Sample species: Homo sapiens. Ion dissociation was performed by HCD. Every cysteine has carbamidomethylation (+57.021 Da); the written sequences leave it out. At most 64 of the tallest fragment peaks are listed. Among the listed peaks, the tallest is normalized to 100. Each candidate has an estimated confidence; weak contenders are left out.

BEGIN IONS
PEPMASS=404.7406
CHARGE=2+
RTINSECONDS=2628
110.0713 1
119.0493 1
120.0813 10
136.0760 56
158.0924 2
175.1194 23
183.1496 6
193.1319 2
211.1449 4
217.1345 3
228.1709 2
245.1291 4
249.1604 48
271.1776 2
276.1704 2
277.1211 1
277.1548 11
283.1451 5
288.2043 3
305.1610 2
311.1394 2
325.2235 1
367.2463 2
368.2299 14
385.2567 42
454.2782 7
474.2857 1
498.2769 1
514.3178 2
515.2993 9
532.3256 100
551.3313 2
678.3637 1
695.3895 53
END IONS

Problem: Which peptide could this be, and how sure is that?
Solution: IYFPIR
Probability: 0.99

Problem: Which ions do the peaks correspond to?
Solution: 175.1194 (y1) | 288.2043 (y2) | 385.2567 (y3) | 532.3256 (y4) | 695.3895 (y5) | 277.1548 (b2) | 158.0924 (y1-NH3) | 271.1776 (y2-NH3) | 367.2463 (y3-H2O) | 368.2299 (y3-NH3) | 514.3178 (y4-H2O) | 515.2993 (y4-NH3) | 678.3637 (y5-NH3) | 249.1604 (a2) | 183.1496 (internal PI-CO) | 211.1449 (internal PI) | 217.1345 (internal FP-CO) | 245.1291 (internal FP) | 283.1451 (internal YF-CO) | 311.1394 (internal YF) | 120.0813 (imm(F)) | 136.0760 (imm(Y))

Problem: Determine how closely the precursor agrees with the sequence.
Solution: Using the theoretical m/z of 404.7394, one obtains an error of +2.9 ppm.

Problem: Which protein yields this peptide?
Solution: tRNA-queuosine alpha-mannosyltransferase (GTDC1, Q4AE62), residues 163 to 168 (other genes whose proteins hold it: 1).